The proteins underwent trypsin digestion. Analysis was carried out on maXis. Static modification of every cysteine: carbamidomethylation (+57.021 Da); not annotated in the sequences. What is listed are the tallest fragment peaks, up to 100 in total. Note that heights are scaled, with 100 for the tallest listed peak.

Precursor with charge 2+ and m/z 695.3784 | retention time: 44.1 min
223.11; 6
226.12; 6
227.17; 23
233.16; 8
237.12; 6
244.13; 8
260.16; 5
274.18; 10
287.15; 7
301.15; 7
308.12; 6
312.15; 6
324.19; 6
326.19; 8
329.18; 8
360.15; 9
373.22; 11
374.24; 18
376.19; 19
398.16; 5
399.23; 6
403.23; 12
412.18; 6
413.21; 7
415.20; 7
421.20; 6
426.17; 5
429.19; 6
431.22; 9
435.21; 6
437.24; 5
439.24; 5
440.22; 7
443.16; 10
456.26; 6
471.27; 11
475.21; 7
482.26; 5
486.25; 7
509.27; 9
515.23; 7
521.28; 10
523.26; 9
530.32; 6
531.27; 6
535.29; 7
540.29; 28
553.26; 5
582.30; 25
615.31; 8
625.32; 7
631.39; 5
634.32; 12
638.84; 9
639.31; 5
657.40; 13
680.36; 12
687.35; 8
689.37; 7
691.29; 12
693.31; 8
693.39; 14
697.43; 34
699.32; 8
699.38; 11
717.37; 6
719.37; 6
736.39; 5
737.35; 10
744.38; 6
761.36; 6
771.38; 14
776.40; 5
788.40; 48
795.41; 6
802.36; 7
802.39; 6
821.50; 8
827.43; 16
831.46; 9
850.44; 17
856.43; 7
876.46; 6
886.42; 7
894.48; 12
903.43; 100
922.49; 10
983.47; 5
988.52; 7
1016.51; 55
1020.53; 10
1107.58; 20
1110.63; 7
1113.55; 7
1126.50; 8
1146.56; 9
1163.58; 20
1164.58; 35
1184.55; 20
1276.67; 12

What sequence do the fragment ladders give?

For precursor m/z 695.3784 and charge 2+: neutral mass 1388.742 Da.

y ions: C-terminus first, starting mass water plus a proton (19.018):
y2 274.18: +255.16 = a gap, perhaps R + V
y3 403.23: +129.05 = E
y4 540.29: +137.06 = H
y5 687.35: +147.06 = F
y6 788.40: +101.05 = T
y7 903.43: +115.03 = D
y8 1016.51: +113.08 = L/I
y9 1163.58: +147.07 = F
y10 1276.67: +113.09 = L/I
From the last y ion up to MH+: 113.08 = L/I

b ladder (N-terminus first), start = proton (1.007):
b2 227.17: +226.16 = tentatively L/I + L/I
b3 374.24: +147.07 = F

The steps fix LLFLDTFHE[255.16 Da], where a mass stands for residues that they leave open. Read L as L or I.

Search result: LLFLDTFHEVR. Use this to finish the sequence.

- VR: calculated 255.170, observed 255.16
Whole peptide: calculated 1388.745 Da, measured 1388.742.

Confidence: 0.99
Fragment annotation:
ion	m/z
b2	227.17
y2	274.18
b3	374.24
internal FLD	376.19
y3	403.23
internal TFHE	515.23
y4-NH3	523.26
y4	540.29
y9++	582.30
y10++	638.84
y5	687.35
y6-NH3	771.38
y6	788.40
y7-NH3	886.42
y7	903.43
y8	1016.51
y9-NH3	1146.56
y9	1163.58
y10	1276.67